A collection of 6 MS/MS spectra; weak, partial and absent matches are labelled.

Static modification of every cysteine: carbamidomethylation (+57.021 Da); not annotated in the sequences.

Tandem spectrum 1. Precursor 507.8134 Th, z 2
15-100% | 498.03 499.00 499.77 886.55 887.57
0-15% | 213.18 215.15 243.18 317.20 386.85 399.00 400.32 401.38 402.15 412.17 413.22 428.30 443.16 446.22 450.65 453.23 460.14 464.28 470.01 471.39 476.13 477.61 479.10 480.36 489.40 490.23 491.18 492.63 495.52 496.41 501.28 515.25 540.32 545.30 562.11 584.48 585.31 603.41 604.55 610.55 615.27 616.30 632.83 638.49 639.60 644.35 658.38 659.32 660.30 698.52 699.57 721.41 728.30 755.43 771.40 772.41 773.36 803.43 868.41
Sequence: KDILVEGLK
Estimated confidence: near certain, 98%
Mods: none
Chemical formula: C46H83N11O14
From protein: Aminotransferase class I/classII large domain-containing protein (KP509_01G087700, A0A8T2VEZ0)
Location: 353-361
Protein's organism: Ceratopteris richardii
Stretches of unproven order: L8-K9
Annotated peaks:
p-H2O++: 499.00
y8: 886.55
y8 13C: 887.57
y7: 771.40
y6: 658.38
y7 13C: 772.41
y5: 545.30
y3: 317.20
y2-NH3: 243.18
b4-NH3: 453.23
b6: 698.52
y6 13C: 659.32
y4-H2O: 428.30
y4: 446.22
b7: 755.43

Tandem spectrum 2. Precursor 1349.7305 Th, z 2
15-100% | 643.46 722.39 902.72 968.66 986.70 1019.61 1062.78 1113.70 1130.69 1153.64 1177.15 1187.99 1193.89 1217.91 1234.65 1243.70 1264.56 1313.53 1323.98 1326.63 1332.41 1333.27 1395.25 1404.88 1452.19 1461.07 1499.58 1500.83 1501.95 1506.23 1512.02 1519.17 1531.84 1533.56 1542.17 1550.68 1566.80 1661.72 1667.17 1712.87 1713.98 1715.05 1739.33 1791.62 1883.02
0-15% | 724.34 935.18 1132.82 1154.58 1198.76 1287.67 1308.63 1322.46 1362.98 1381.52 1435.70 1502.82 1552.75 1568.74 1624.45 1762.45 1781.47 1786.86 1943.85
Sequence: IVFLTSPNNPDGSLISEADLLEILK
Estimated confidence: very likely, 90%
Mods: none
Chemical formula: C122H200N28O40
From protein: histidinol-phosphate transaminase (KP509_18G077900, A0A8T2SR90)
Location: 201-225
Protein's organism: Ceratopteris richardii
Stretches of unproven order: I1-S6, P7-N9, P10-D11, S13-L14, S16-K25
Annotated peaks:
y16: 1712.87
y16 13C: 1713.98
y19++: 1019.61
y11: 1243.70
y10: 1130.69
b9: 986.70
b9-H2O: 968.66
y21++ or y10-NH3: 1113.70
y13++: 722.39
b6-H2O: 643.46
b15: 1568.74
b11: 1198.76

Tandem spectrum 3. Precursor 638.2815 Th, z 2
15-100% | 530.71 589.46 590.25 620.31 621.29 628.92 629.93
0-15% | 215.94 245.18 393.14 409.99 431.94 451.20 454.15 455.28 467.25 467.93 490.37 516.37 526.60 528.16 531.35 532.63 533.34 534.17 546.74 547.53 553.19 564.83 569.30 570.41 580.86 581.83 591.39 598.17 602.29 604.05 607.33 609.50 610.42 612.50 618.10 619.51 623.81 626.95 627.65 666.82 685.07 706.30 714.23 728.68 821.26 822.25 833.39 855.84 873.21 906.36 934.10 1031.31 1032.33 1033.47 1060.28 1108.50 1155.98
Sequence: no reliable match

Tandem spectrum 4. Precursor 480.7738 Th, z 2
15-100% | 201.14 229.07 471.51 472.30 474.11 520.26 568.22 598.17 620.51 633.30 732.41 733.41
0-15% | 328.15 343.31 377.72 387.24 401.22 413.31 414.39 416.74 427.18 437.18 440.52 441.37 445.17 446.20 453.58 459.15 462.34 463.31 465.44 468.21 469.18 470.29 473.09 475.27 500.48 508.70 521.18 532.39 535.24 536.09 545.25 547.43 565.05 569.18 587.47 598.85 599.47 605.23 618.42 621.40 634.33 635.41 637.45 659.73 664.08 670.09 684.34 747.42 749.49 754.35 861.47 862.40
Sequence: VEVLPFEK
Estimated confidence: likely, 65%
Annotated peaks:
y6: 732.41
y6 13C: 733.41
b2: 229.07
p-H2O++: 471.51
y4: 520.26
y5: 633.30
a2: 201.14
b4: 441.37
b3: 328.15
y7: 861.47
y4 13C: 521.18
y7 13C: 862.40

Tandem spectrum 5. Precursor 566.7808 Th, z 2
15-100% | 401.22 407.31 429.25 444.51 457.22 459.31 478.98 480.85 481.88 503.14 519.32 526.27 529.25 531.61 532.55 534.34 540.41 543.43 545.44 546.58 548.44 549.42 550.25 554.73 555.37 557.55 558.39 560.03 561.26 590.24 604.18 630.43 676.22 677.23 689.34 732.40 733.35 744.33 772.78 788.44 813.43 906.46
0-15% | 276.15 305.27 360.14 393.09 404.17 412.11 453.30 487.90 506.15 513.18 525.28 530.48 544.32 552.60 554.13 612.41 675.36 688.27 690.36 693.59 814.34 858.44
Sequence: TAFHFQPER
Estimated confidence: likely, 75%
Annotated peaks:
p-H2O++: 557.55
y7++: 480.85
y5: 676.22
y6++: 407.31
y4: 529.25
y3: 401.22
y5 13C: 677.23
b4: 457.22
b5: 604.18
b6: 732.40
y6: 813.43

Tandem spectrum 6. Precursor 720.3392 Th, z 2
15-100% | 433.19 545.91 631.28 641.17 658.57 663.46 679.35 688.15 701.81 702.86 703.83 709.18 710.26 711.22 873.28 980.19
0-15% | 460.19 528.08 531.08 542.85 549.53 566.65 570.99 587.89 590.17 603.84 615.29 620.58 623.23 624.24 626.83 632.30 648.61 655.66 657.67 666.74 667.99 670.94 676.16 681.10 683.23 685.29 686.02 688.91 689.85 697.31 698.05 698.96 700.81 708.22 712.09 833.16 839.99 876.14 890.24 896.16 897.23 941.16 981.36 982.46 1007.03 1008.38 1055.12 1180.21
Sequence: no confident match

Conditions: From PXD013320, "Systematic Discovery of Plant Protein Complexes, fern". The sample material stems from Ceratopteris richardii. Native protein complexes of fern (Ceratopteris richardii) frond extract were separated by size exclusion chromatography to profile co-fractionating proteins. Runs are consecutive fractions of a single separation, with no treatment comparison. Digested with trypsin. Instrument = Orbitrap Fusion. Fragment tolerance: 0.5 m/z.